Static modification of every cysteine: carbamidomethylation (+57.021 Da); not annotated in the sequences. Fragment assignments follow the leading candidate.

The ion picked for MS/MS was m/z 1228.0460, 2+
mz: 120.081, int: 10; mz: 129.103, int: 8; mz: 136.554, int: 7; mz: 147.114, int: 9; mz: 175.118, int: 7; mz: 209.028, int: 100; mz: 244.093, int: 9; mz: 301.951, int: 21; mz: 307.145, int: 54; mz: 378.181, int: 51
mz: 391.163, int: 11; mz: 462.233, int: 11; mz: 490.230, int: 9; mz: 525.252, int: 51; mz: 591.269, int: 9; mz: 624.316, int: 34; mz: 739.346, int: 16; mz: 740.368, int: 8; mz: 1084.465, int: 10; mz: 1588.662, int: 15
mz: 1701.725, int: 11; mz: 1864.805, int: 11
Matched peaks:
147.114 → y1 +K
307.145 → y2 +C
378.181 → y3 +A
525.252 → y4 +F
624.316 → y5 +V
739.346 → y6 +D
1084.465 → y9 +ETD
1588.662 → y13
1701.725 → y14 +L
1864.805 → y15 +Y
391.163 → b4
490.230 → b5 +V
591.269 → b6 +T
129.103 → y1-H2O
462.233 → a5
120.081 → imm. F
Best match: GEFGVTYLCTDKETDDVFACK, 99%
Modified residues: only the fixed ones
Chemical formula: C106H159N25O38S2
Precursor mass error: +2.2 ppm
Explained intensity: 68%
Backbone bonds with an ion: 12 of 20
Precursor neutral mass: 2454.077 Da

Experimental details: This one is from Arabidopsis thaliana. Recorded for this sample: strain: Columbia-0; genotype: wild type. Protease: trypsin. Instrument used: Q Exactive HF. Fragmentation used: HCD.